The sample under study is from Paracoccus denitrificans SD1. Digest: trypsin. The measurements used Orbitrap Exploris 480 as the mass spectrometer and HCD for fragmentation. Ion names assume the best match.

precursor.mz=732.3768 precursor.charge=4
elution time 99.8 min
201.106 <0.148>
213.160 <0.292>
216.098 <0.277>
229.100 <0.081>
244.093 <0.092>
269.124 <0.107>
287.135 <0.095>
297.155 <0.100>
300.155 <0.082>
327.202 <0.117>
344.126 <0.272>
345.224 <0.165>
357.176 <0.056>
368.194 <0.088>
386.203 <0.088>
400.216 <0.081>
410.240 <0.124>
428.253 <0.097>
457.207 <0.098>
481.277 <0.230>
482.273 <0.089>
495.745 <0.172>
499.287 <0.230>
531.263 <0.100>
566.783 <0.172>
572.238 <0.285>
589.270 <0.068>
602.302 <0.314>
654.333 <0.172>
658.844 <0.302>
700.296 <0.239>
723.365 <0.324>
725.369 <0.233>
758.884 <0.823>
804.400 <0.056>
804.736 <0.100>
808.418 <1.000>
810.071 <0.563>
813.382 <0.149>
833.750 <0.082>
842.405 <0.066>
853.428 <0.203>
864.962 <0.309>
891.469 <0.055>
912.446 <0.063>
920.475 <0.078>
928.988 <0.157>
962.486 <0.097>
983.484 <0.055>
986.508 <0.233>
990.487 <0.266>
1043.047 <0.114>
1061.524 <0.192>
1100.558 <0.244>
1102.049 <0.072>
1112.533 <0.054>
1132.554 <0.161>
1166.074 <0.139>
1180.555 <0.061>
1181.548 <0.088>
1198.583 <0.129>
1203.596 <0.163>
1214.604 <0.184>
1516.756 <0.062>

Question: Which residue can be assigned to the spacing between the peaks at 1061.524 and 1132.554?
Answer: gap=71.030; residue=alanine (A); residue mass=71.037

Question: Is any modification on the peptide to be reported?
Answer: Negative.

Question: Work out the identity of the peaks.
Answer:
201.106,int(PM-CO)
213.160,b2
216.098,int(NT)
229.100,int(PM)
244.093,int(DQ)
269.124,int(NTA-H2O)
287.135,int(NTA)
300.155,int(VAE)
327.202,b3
344.126,int(PMD)
345.224,y3
357.176,int(LDQ)
386.203,int(VNTA)
410.240,b4-H2O
428.253,b4
481.277,b5-H2O
495.745,y9 2+
499.287,b5
531.263,y10 2+
566.783,y11 2+
572.238,int(PMDLD)
602.302,y12 2+
654.333,y6
658.844,y13 2+
700.296,int(PMDLDQ)
723.365,y14 2+
725.369,y7
758.884,y15 2+
808.418,y16 2+
810.071,y23 3+
833.750,y24 3+
842.405,b8
853.428,y8
864.962,y17 2+
920.475,y18-NH3 2+
928.988,y18 2+
986.508,y19 2+
990.487,y9
1043.047,y20 2+
1061.524,y10
1100.558,y21 2+
1132.554,y11
1166.074,y22 2+
1180.555,b11-H2O
1181.548,b11-NH3
1198.583,b11
1203.596,y12
1214.604,y23 2+
1516.756,y15

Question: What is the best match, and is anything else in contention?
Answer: IVNTAPMDLDQIVAEIAAAHQAGHDVAR
Reliability: 0.99
Runners-up: none close

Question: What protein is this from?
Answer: Precorrin-4 C11-methyltransferase (Pden_2540, A1B533), residues 51 to 78.

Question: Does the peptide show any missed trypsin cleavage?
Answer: No missed cleavages.

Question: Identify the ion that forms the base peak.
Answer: What appears at m/z 808.418 is y16 2+, namely the last 16 residues (VAEIAAAHQAGHDVAR), charge 2+.